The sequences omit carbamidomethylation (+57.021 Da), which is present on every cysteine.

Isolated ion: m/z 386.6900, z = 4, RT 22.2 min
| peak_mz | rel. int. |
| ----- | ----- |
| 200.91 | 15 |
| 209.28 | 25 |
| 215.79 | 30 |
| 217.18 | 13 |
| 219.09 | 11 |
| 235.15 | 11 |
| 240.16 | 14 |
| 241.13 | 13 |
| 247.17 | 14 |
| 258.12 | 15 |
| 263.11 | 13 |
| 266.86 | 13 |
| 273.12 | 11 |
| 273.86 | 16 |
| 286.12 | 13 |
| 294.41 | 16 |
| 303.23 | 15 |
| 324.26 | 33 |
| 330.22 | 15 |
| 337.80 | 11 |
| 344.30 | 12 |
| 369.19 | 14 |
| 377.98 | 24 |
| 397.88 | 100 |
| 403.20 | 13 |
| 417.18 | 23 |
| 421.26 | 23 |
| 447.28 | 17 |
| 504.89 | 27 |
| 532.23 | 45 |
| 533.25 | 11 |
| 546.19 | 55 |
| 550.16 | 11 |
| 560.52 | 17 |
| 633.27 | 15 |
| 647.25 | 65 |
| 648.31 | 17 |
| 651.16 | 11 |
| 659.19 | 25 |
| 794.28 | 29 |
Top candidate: KEYETVFDDNKR
Probability correct: 99%
Other candidates: none in contention
Modified residues: none
Calculated monoisotopic mass: 1542.7314 Da
Mass error: -0.4 ppm
Intensity explained: 55%
Cleavages seen: 9 of 11
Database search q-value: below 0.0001
Source protein: Aconitate hydratase A (citB, P09339)
Location: 624-635
Precursor neutral mass: 1542.731 Da
Order not shown by the fragments: K1-E2, K11-R12
Identified fragments: 303.23 y2 | 417.18 y3 | 209.28 y3^2 | 532.23 y4 | 647.25 y5 | 324.26 y5^2 | 794.28 y6 | 397.88 y6^2 | 447.28 y7^2 | 258.12 b2 | 421.26 b3 | 550.16 b4 | 651.16 b5 | 286.12 y2-NH3 | 403.20 b3-H2O | 633.27 b5-H2O | 533.25 y4 13C | 648.31 y5 13C

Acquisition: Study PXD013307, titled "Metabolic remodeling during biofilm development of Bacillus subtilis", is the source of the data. The sample under study is from Bacillus subtilis subsp. subtilis NCIB 3610 = ATCC 6051 = DSM 10. Sample conditions: strain: NCIB 3610; material: pellicle biofilm cells; time: 32 h. The digest was prepared with trypsin. These are HCD spectra. Expect fragment mass errors of up to 0.5 m/z.